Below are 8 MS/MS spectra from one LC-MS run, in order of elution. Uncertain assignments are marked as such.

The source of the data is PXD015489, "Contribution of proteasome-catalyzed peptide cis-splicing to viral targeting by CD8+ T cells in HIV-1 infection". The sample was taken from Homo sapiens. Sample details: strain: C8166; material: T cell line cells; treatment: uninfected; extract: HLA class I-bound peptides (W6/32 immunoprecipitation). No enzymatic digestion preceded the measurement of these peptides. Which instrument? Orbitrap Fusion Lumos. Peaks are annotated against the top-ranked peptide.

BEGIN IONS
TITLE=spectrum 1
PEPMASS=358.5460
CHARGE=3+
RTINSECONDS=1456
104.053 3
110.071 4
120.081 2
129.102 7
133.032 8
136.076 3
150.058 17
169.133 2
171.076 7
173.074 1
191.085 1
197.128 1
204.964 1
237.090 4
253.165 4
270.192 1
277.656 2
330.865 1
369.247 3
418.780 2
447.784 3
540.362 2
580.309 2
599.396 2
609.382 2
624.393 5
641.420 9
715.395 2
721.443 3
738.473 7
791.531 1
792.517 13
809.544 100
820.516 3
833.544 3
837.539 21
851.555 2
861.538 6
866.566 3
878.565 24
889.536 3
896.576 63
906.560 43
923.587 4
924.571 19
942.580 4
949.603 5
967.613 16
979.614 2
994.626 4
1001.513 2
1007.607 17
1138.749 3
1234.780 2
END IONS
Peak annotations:
m/z 104.053: immonium M
m/z 150.058: y1
m/z 237.090: y2
m/z 253.165: b2-17
m/z 270.192: b2
m/z 624.393: b5-17
m/z 641.420: b5
m/z 721.443: b6-17
m/z 738.473: b6
m/z 809.544: a7
m/z 820.516: b7-17
m/z 837.539: b7
m/z 896.576: a8
m/z 906.560: b8-18
m/z 924.571: b8
Proposed sequence: LRKSRPVSM
Chance of being right: 0.95
Other candidates: none close
Modifications: none
Share of listed intensity explained: 64%
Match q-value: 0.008
Source protein: Serine/threonine-protein kinase 10 (STK10, O94804)
Precursor neutral mass: 1072.616 Da

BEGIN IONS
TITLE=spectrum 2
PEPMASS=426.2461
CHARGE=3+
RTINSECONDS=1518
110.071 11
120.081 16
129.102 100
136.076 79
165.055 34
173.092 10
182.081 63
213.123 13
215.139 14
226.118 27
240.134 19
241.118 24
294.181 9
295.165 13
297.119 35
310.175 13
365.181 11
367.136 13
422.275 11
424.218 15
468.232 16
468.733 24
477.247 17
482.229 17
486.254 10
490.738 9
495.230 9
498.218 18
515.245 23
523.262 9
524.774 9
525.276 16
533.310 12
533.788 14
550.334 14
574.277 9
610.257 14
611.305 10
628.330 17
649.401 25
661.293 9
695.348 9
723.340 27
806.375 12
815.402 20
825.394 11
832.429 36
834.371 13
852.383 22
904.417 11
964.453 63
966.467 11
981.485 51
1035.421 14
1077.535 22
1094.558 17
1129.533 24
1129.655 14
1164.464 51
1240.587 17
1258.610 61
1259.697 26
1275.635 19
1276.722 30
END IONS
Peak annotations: none made
Proposed sequence: no peptide assigned
Precursor neutral mass: 1275.716 Da

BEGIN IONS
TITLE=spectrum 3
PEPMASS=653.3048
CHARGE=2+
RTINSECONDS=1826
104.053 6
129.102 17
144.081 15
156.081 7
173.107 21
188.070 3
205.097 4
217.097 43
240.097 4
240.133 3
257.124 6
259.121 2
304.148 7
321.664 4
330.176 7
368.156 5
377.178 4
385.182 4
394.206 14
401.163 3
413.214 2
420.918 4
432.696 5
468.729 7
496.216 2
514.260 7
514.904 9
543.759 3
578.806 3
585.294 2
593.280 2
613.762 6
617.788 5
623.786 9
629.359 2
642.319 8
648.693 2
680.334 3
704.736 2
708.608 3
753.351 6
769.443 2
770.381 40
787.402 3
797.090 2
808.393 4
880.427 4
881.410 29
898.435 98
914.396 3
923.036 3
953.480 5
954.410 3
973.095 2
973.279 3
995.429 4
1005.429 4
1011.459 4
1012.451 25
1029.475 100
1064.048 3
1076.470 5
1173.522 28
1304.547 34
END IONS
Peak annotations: none made
Proposed sequence: no confident match
Precursor neutral mass: 1304.595 Da

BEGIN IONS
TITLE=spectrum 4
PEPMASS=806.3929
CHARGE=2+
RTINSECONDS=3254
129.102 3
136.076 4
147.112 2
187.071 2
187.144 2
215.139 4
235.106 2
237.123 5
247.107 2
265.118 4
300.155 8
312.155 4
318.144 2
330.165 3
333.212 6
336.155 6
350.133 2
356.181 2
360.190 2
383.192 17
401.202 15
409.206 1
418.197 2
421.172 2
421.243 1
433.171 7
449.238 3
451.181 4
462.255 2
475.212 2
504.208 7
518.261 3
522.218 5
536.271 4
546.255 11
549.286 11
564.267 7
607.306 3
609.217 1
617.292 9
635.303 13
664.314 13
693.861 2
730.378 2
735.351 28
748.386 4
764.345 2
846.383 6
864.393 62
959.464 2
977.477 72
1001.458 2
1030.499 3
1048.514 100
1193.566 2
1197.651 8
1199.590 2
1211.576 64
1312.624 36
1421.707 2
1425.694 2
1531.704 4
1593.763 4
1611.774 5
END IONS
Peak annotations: none made
Proposed sequence: no confident match
Precursor neutral mass: 1610.771 Da

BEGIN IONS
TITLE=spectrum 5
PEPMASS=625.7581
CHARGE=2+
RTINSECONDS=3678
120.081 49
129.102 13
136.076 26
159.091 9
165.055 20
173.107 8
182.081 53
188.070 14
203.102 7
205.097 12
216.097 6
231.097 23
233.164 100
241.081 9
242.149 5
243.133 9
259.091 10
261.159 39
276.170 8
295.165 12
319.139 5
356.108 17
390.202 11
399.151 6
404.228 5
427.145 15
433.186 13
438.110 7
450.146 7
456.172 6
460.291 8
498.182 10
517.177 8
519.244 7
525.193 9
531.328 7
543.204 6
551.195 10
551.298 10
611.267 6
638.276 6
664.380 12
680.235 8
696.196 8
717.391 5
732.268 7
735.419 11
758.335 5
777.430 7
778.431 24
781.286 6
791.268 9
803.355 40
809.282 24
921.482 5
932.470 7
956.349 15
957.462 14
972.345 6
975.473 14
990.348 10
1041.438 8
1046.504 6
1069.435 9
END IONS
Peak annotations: none made
Proposed sequence: no reliable match
Precursor neutral mass: 1249.502 Da

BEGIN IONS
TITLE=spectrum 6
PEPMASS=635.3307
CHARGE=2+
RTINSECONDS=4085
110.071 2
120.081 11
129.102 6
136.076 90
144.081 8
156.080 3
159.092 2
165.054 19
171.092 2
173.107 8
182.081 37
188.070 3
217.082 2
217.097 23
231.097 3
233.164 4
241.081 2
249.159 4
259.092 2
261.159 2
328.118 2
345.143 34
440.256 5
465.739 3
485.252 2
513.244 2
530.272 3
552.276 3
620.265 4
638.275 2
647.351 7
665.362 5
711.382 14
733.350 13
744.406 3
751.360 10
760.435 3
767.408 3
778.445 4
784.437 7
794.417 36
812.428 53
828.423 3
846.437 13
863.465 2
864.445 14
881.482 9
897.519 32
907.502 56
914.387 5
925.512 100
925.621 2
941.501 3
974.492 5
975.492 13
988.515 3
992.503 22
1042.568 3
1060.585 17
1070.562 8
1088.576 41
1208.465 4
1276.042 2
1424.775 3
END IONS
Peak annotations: none made
Proposed sequence: unknown
Precursor neutral mass: 1268.647 Da

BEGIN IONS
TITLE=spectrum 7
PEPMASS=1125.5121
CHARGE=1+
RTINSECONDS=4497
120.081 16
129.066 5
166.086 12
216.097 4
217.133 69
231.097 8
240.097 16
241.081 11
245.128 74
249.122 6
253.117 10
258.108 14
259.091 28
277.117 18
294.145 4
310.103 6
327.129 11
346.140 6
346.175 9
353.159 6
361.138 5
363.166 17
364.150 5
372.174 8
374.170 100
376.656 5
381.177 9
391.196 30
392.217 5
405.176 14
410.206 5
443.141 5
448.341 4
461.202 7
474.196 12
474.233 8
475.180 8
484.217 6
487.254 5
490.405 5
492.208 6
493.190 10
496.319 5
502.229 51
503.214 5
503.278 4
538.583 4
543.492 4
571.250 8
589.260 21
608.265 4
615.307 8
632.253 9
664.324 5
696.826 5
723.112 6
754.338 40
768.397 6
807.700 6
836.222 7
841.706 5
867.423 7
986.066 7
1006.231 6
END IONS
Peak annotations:
m/z 120.081: immonium F
m/z 166.086: y1
m/z 231.097: a2
m/z 253.117: y2
m/z 259.091: b2
m/z 363.166: y3-18
m/z 372.174: b3
m/z 381.177: y3
m/z 492.208: y4-18
m/z 493.190: y4-17
m/z 754.338: y6
m/z 867.423: y7
Proposed sequence: EEIPFEQSF
Chance of being right: 0.90
Other candidates: none close
Modifications: none
Share of listed intensity explained: 20%
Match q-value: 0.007
Source protein: Zinc finger protein 772 (ZNF772, Q68DY9)
Precursor neutral mass: 1124.505 Da

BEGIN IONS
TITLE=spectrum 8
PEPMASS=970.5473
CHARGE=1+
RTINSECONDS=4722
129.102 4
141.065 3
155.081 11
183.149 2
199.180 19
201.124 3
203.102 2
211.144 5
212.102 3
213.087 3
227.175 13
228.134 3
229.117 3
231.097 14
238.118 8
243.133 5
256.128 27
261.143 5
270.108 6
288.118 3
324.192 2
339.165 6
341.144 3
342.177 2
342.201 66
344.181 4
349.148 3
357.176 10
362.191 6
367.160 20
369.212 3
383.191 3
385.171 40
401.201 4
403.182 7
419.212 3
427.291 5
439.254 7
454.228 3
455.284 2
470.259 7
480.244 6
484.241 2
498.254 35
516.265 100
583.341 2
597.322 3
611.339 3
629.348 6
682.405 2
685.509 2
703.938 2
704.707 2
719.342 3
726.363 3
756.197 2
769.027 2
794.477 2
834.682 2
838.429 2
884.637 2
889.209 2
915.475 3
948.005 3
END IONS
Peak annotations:
m/z 155.081: internal PG
m/z 183.149: internal LP-28
m/z 199.180: a2
m/z 201.124: internal ID-28
m/z 203.102: internal TE-28
m/z 211.144: internal LP
m/z 213.087: internal TE-18
m/z 227.175: b2
m/z 229.117: internal ID
m/z 231.097: internal TE
m/z 238.118: internal PGT-18
m/z 243.133: y2-18
m/z 256.128: internal PGT
m/z 261.143: y2
m/z 270.108: internal GTE-18
m/z 288.118: internal GTE
m/z 342.201: b3
m/z 344.181: y3-18
m/z 362.191: y3
m/z 369.212: internal LPGT
m/z 383.191: internal DLPG
m/z 385.171: internal PGTE
m/z 401.201: y4-18
m/z 419.212: y4
m/z 427.291: a4
m/z 439.254: internal IDLP
m/z 455.284: b4
m/z 498.254: y5-18
m/z 516.265: y5
m/z 611.339: y6-18
m/z 629.348: y6
m/z 726.363: y7-18
Proposed sequence: LIDLPGTEL
Chance of being right: 0.98
Other candidates: none close
Modifications: none
Share of listed intensity explained: 77%
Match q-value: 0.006
Source protein: Rho GTPase-activating protein 19 (ARHGAP19, Q14CB8)
Precursor neutral mass: 969.540 Da